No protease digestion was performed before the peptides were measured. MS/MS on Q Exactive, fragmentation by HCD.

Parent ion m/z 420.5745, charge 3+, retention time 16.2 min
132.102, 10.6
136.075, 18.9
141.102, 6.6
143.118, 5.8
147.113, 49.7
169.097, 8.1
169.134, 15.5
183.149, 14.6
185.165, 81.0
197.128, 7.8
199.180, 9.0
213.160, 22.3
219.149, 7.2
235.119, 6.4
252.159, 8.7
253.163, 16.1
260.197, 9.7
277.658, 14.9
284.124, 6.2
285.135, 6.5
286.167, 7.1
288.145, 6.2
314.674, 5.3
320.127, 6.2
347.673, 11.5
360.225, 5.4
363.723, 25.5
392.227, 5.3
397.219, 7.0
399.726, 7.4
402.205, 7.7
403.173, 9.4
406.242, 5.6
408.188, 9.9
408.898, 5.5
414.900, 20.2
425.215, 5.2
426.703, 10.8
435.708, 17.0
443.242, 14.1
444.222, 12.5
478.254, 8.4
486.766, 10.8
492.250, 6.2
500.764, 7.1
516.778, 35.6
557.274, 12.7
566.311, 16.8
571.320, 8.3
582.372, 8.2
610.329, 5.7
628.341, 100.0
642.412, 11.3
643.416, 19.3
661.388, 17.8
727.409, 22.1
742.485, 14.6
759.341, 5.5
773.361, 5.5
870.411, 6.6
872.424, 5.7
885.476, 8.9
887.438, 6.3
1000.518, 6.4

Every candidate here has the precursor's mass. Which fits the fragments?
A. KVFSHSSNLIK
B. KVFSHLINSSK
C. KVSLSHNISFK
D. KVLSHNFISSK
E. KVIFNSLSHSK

Answer A: KVFSHSSNLIK.

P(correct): 0.99
Assignments: 147.113 = y1 | 260.197 = y2 | 399.726 = y7++ | 414.900 = parent-NH3+++ | 435.708 = b8-NH3++ | 443.242 = y8++ | 444.222 = b8++ | 492.250 = b9-NH3++ | 500.764 = b9++ | 516.778 = y9++ | 566.311 = y10++ | 661.388 = y6 | 870.411 = b8-NH3 | 885.476 = y8 | 887.438 = b8 | 1000.518 = b9